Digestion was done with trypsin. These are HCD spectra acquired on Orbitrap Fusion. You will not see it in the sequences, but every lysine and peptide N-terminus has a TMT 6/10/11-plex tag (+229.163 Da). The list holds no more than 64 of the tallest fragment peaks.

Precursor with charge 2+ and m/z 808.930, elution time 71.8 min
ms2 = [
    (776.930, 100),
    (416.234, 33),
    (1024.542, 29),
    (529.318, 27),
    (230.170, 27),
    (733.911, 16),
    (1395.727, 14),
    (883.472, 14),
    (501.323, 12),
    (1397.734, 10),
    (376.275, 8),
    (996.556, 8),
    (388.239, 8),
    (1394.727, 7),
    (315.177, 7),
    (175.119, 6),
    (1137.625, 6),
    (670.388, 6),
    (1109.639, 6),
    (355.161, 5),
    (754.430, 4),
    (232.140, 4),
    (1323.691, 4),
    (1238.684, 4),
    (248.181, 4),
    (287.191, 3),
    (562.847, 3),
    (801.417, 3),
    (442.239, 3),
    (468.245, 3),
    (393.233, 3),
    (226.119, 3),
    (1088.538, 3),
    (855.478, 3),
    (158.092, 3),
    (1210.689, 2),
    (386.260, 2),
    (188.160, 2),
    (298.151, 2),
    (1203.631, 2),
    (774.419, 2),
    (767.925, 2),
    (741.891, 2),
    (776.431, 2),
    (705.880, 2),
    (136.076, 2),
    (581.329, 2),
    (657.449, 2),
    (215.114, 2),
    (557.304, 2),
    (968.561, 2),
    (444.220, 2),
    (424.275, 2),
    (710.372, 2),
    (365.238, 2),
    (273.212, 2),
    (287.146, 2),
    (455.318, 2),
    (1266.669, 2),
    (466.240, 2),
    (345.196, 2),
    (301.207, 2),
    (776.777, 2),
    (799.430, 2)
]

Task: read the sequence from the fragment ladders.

Taking the precursor at m/z 808.930 with its charge of 2+, we get a neutral mass of 1615.845 Da.

y series | from C-terminus | start H2O + H+ (19.018):
y1 175.119: +156.101 = R
y2 232.140: +57.021 = G
y? 1088.538: +856.398 = an unread stretch
Taking the last y ion from MH+ leaves 528.31 = possibly L/I + W, after taking off the terminal +229.16 (order not shown)

b ladder from the N-terminus, baseline proton = 1.007:
b1 287.191: +286.184 = G with the terminal +229.16
b2 416.234: +129.043 = E
b3 529.318: +113.084 = L/I
b5 754.430: +225.112 = possibly P + Q (order not shown)
b6 883.472: +129.042 = E
b7 996.556: +113.084 = L/I
b8 1109.639: +113.083 = L/I
b9 1238.684: +129.045 = E
What remains between the final b ion and the whole peptide (MH+, less water)? 360.16 = an unread stretch

Given the precursor mass, the b ion at 1238.684 and the y ion at 232.140 break bonds that are 147.04 apart: M(+15.99)

These singly charged ions give only part of the sequence: GEL[225.112]ELLEM(ox)GR. Read L as L or I.

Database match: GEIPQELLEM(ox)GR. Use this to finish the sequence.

Gap 225.112 -> PQ (225.111)
Total: 1615.844 Da calculated, 1615.845 Da from the precursor.

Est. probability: 99%
What each peak is: 158.092 [y1-NH3] | 175.119 [y1] | 215.114 [y2-NH3] | 230.170 [cleaved tag] | 232.140 [y2] | 287.191 [b1] | 315.177 [y3-CH4SO] | 355.161 [int. PQE] | 388.239 [a2] | 416.234 [b2] | 444.220 [y4-CH4SO] | 468.245 [int. EIPQ] | 501.323 [a3] | 529.318 [b3] | 557.304 [y5-CH4SO] | 581.329 [int. PQELL] | 670.388 [y6-CH4SO] | 710.372 [int. PQELLE] | 754.430 [b5] | 776.930 [precursor-CH4SO++] | 799.430 [y7-CH4SO] | 855.478 [a6] | 883.472 [b6] | 968.561 [a7] | 996.556 [b7] | 1024.542 [y9-CH4SO] | 1088.538 [y9] | 1109.639 [b8] | 1137.625 [y10-CH4SO] | 1210.689 [a9] | 1238.684 [b9] | 1266.669 [y11-CH4SO]